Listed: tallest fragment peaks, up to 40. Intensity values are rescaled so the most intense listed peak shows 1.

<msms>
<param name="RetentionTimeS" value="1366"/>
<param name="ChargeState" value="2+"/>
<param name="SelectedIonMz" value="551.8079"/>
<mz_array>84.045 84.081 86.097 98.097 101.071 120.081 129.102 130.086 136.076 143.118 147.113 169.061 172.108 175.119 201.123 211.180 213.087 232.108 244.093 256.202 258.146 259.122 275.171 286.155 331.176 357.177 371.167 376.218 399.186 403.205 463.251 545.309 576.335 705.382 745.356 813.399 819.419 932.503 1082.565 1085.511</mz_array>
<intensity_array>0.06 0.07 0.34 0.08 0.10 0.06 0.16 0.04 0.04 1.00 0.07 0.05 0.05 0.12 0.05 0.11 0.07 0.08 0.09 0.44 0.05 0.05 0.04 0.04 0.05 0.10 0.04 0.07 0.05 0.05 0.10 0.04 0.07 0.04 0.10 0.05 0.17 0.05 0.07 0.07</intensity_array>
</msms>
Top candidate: [Carbamidomethyl]-LINELSTQK - 0.90
Mods: carbamidomethylation on the N-terminus | Molecular formula: C47H83N13O17 | Monoisotopic mass: 1101.6030 Da | Precursor mass error: -1.6 ppm | Intensity explained: 71% | Bond coverage: 8 of 8 | Measured neutral mass: 1101.601 Da | Residues the ladder does not order: none
Assigned peaks: imm. E-H2O = 84.045, imm. K-NH3 = 84.081, imm. L/I = 86.097, imm. Q = 101.071, y1-H2O = 129.102, y1-NH3 = 130.086, a1 = 143.118, y1 = 147.113, LS internal = 201.123, NE internal = 244.093, a2 = 256.202, y2-NH3 = 258.146, y2 = 275.171, INE internal = 357.177, y3 = 376.218, y4 = 463.251, y5 = 576.335, y6 = 705.382, y7 = 819.419, y8 = 932.503

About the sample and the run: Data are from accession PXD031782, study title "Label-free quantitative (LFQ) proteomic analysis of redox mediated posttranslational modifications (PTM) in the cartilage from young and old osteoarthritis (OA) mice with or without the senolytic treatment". The specimen is from Mus musculus. The enzyme used for digestion was trypsin. The peptides were measured on Q Exactive HF.